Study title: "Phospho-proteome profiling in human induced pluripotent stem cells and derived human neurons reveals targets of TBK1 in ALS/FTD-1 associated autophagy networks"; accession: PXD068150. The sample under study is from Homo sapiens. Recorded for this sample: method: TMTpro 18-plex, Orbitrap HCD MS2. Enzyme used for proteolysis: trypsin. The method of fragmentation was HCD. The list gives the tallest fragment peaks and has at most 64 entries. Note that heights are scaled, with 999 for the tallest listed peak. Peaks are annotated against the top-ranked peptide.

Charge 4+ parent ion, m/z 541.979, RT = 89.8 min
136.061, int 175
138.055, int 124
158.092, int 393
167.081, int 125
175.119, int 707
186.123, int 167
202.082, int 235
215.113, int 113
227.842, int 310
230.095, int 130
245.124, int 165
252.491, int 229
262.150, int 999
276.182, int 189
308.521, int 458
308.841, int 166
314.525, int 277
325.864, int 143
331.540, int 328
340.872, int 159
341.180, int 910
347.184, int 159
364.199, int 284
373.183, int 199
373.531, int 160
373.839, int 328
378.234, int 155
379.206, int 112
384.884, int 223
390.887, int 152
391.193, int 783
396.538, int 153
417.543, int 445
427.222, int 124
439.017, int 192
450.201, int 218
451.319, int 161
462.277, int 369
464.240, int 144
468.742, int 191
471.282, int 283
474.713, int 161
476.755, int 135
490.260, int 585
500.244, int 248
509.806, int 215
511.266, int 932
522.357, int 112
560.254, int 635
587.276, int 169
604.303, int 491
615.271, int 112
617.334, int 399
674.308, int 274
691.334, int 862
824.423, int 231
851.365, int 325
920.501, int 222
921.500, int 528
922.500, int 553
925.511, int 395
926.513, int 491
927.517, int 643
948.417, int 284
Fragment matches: no assignments
Potential peptides: unknown
Precursor neutral mass: 2163.887 Da